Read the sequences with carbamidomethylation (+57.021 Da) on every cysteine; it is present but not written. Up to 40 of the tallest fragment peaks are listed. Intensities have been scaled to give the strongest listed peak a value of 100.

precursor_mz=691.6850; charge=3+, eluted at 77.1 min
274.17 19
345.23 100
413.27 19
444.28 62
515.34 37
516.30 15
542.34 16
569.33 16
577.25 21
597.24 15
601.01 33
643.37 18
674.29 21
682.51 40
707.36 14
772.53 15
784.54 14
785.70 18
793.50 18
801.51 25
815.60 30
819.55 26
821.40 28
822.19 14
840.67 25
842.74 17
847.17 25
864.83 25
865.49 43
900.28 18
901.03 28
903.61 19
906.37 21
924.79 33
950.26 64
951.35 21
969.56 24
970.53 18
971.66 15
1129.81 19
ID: TASMLTTLSTYMEQAVAVR (confidence 0.99)
Formula: C88H149N23O30S2 | Calculated mass: 2072.0282 Da | Error: +2.4 ppm | Bond coverage: 11 of 18 | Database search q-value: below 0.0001 | Neutral mass: 2072.033 Da
Annotation: 345.23 is y3, 950.26 is b18++, 444.28 is y4, 515.34 is y5, 815.60 is b15++, 819.55 is b8, 801.51 is b8-H2O, 864.83 is b16++, 906.37 is b9, 274.17 is y2, 903.61 is y8, 785.70 is y14++, 643.37 is y6, 772.53 is y7, 516.30 is y5 M+1

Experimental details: Organism(s): Cutibacterium granulosum DSM 20700. Protein digestion was performed with trypsin. Which instrument and fragmentation? Orbitrap Fusion Lumos and CID. The fragment scans are low resolution (about ±0.5 m/z).